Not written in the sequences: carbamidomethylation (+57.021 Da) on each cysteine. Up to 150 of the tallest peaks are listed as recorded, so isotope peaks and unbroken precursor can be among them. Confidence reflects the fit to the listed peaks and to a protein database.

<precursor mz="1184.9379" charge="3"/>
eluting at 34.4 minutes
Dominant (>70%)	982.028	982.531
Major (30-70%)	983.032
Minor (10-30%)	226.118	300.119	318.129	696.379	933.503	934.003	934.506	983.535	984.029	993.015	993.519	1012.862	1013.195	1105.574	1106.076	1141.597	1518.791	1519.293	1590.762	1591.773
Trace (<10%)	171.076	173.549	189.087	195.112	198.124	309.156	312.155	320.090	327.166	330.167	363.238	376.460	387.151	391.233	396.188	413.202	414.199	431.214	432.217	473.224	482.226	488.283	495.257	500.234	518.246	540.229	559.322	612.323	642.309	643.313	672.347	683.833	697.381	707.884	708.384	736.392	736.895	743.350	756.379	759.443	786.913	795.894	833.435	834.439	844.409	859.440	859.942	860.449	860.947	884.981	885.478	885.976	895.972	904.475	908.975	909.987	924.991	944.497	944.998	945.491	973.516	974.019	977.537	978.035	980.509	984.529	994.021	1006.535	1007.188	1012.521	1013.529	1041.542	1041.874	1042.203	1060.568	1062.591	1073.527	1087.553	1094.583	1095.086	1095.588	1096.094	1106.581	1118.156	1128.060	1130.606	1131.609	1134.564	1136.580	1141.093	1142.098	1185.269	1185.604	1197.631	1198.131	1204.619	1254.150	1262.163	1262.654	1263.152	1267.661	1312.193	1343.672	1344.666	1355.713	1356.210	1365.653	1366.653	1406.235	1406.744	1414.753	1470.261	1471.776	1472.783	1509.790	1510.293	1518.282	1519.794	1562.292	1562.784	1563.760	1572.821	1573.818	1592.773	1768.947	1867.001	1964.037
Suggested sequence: none found
Precursor neutral mass: 3551.792 Da

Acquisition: Protease for the digest: trypsin. Acquisition was done on Orbitrap Fusion.